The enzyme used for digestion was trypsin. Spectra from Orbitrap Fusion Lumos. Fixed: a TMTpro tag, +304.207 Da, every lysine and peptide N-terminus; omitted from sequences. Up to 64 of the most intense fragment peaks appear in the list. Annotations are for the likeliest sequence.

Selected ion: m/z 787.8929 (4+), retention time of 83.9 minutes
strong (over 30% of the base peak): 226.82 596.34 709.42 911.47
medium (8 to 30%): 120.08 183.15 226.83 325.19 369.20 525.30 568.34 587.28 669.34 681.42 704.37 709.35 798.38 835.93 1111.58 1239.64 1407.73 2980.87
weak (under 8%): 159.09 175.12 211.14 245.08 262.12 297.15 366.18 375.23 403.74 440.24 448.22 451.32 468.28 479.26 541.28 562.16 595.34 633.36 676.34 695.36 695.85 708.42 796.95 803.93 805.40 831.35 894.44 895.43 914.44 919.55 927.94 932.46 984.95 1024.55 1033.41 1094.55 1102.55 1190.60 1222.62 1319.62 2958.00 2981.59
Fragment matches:
120.08,imm(F)
175.12,y1
183.15,internal IP-CO
211.14,internal IP
245.08,internal DE
262.12,internal NF
297.15,internal PAQ
325.19,internal PIN
369.20,y3
440.24,y4
468.28,b1
525.30,b2
541.28,y5
568.34,a3
587.28,internal PINFD
596.34,b3
669.34,y6
681.42,a4
695.36,y13-H2O(2+)
695.85,y13-NH3(2+)
704.37,y13(2+)
709.42,b4
798.38,y7
805.40,y15(2+)
894.44,y25(3+)
911.47,y8
919.55,b6
984.95,y18(2+)
1024.55,y9
1094.55,y10-NH3
1111.58,y10
1222.62,y11-NH3
1239.64,y11
1407.73,y13
Candidates, best first: {"YGAIPINFDEDSDPAQSIIEQTAGHR": "high"}
Modifications: only the fixed ones
Explained intensity: 69%
Cleavages seen: 18 of 25
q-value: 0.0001